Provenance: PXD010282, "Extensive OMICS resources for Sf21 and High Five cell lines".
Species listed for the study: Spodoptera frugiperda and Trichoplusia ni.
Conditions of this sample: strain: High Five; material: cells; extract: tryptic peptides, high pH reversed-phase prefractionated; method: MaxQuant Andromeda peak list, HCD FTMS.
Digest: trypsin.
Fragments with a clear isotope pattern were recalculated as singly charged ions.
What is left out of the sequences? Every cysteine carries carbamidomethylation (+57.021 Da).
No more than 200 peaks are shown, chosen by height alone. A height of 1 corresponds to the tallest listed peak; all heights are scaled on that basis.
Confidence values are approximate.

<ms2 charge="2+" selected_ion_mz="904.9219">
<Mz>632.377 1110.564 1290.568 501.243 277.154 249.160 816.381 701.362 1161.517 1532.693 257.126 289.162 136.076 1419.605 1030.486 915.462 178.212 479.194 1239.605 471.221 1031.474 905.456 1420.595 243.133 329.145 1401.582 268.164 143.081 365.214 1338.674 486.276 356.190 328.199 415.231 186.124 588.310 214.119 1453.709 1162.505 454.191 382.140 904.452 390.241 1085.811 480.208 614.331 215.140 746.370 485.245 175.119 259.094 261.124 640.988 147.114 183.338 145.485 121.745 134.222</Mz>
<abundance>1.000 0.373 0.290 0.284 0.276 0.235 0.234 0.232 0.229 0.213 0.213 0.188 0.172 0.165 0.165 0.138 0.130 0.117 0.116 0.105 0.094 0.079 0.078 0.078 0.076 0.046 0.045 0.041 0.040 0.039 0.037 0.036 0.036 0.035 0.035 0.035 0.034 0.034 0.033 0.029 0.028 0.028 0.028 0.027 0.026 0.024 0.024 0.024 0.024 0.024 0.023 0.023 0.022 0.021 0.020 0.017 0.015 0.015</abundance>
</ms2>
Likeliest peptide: YLLEEMDVDSLPDGGR
Conf.: 99%
Mods: none
Precursor mass error: -0.3 ppm
Explained intensity: 49%
Cleavages seen: 12 of 15
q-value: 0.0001
Organism: Trichoplusia ni
Neutral mass: 1807.829 Da
Annotation: y1 (175.119), y3 (289.162), y5 (501.243), y6 (614.331), y7 (701.362), y8 (816.381), y9 (915.462), y10 (1030.486), y11 (1161.517), y12 (1290.568), y13 (1419.605), y14 (1532.693), b2 (277.154), b3 (390.241), y13-18 (1401.582), a2 (249.160), int(LE-28) (215.140), int(LE) (243.133), int(EE) (259.094), imm. Y (136.076)